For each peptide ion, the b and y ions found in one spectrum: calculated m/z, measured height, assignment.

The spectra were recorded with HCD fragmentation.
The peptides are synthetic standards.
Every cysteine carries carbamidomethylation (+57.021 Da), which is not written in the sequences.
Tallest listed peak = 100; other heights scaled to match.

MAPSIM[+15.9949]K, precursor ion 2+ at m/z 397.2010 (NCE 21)
296.16, 100 y5(2+)
591.32, 77 y5
203.08, 33 b2
662.35, 11 y6
494.26, 4 y4
331.68, 3 y6(2+)
147.11, 2 y1
294.15, 2 y2
407.23, 2 y3

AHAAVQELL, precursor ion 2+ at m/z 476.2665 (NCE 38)
450.25, 100 b5
351.18, 97 b4
280.14, 87 b3
209.10, 64 b2
578.30, 52 b6
707.35, 41 b7
132.10, 39 y1
245.19, 15 y2
289.66, 4 b6(2+)
225.63, 2 b5(2+)
820.43, 1 b8

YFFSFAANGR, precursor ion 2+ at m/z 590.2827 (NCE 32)
869.43, 100 y8
722.36, 66 y7
311.14, 37 b2
635.33, 34 y6
488.26, 32 y5
417.22, 14 y4
1016.49, 11 y9
346.18, 6 y3
175.12, 5 y1
232.14, 4 y2
458.21, 3 b3
834.38, 2 b7
318.17, 1 y6(2+)

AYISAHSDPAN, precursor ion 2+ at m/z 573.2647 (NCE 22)
133.06, 100 y1
1013.47, 51 b10
235.11, 45 b2
301.15, 30 y3
798.34, 22 y8
845.38, 21 b8
911.42, 21 y9
471.72, 16 b9(2+)
456.21, 14 y9(2+)
348.19, 12 b3
507.24, 12 b10(2+)
204.10, 5 y2
942.43, 4 b9
435.22, 3 b4
537.75, 3 y10(2+)
711.31, 3 y7
423.19, 2 b8(2+)
640.27, 2 y6
643.32, 2 b6
416.18, 1 y4
730.35, 1 b7

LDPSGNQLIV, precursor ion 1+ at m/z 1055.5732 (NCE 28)
825.41, 100 b8
827.46, 63 y8
938.49, 58 b9
712.33, 55 b7
584.27, 12 b6

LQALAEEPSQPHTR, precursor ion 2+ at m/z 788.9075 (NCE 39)
822.42, 100 y7
242.15, 94 b2
313.19, 75 b3
1151.54, 43 y10
510.28, 42 y4
1080.51, 28 y9
951.46, 25 y8
1335.67, 24 y12
1264.63, 17 y11
175.12, 10 y1
276.17, 6 y2
725.37, 5 y6
638.34, 4 y5
411.71, 3 y7(2+)
413.23, 2 y3
426.27, 2 b4
476.24, 1 y8(2+)

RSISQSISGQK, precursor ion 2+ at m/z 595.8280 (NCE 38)
659.35, 100 b6
916.48, 61 b9
147.11, 53 y1
772.43, 45 b7
419.22, 42 y4
572.32, 39 b5
1044.54, 30 b10
332.19, 28 y3
859.46, 27 b8
444.26, 15 b4
357.22, 11 b3
430.24, 11 b8(2+)
275.17, 10 y2
330.18, 8 b6(2+)
619.34, 6 y6
244.14, 5 b2
532.31, 4 y5
834.43, 4 y8
1034.55, 3 y10
286.66, 2 b5(2+)
747.40, 2 y7
947.52, 2 y9

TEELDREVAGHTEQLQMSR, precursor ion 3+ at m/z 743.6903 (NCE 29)
744.35, 100 b6
992.48, 19 y8
1100.52, 14 b10
619.29, 12 b11(2+)
891.44, 11 y7
669.82, 8 b12(2+)
762.39, 8 y6
798.37, 6 b14(2+)
634.33, 5 y5
734.34, 5 b13(2+)
999.99, 5 y17(2+)
231.10, 4 b2
521.25, 4 y4
565.27, 4 y9(2+)
873.39, 4 b7
1043.50, 4 b9
821.41, 3 y14(2+)
175.12, 2 y1
593.79, 2 y10(2+)
854.91, 2 b15(2+)
972.46, 2 b8
1237.58, 2 b11
393.19, 1 y3
629.30, 1 y11(2+)
878.92, 1 y15(2+)
918.94, 1 b16(2+)
1186.56, 1 y10
1257.60, 1 y11

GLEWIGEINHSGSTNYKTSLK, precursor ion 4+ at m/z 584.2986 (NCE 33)
868.43, 100 y16(2+)
171.11, 54 b2
579.29, 50 y16(3+)
147.11, 25 y1
300.16, 25 b3
924.98, 24 y17(2+)
616.99, 22 y17(3+)
661.84, 22 y12(2+)
718.86, 21 y13(2+)
775.40, 20 y14(2+)
448.28, 16 y4
1185.61, 16 y11
1098.58, 14 y10
593.31, 13 y11(2+)
486.23, 10 b4
576.37, 9 y5
739.43, 8 y6
839.92, 8 y15(2+)
260.20, 7 y2
347.23, 7 y3
853.48, 7 y7
517.27, 6 y14(3+)
479.58, 5 y13(3+)
560.28, 5 y15(3+)
370.22, 4 y6(2+)
441.56, 3 y12(3+)
521.28, 3 y9(2+)
549.79, 3 y10(2+)
599.32, 3 b5
692.33, 3 b19(3+)
1012.51, 3 b9
1041.56, 3 y9

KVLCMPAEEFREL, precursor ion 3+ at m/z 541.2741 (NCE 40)
564.31, 100 y4
822.40, 92 y6
632.33, 88 b5
501.29, 78 b4
693.36, 76 y5
893.44, 57 y7
990.49, 42 y8
417.25, 23 y3
341.25, 19 b3
132.10, 14 y1
800.42, 10 b7
251.15, 7 b4(2+)
228.17, 6 b2
495.75, 5 y8(2+)
929.46, 3 b8
261.14, 2 y2
282.66, 2 y4(2+)

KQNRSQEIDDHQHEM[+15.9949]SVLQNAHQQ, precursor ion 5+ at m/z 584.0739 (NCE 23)
597.27, 100 y5
693.65, 88 b17(3+)
147.08, 50 y1
660.63, 50 b16(3+)
731.34, 50 b18(3+)
483.23, 38 y4
725.33, 38 y6
838.42, 38 y7
631.61, 25 b15(3+)
412.19, 12 y3
419.71, 12 y7(2+)
550.28, 12 b9(2+)
774.03, 12 b19(3+)

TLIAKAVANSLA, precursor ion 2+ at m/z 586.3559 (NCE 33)
215.14, 100 b2
203.14, 27 y2
969.57, 25 b10
328.22, 21 b3
598.39, 15 b6
697.46, 15 b7
485.29, 13 b10(2+)
768.50, 13 b8
957.57, 13 y10
844.49, 11 y9
399.26, 10 b4
882.54, 8 b9
441.77, 6 b9(2+)
773.45, 5 y8
527.36, 4 b5
290.17, 3 y3
475.25, 2 y5
384.75, 1 b8(2+)
404.21, 1 y4
574.32, 1 y6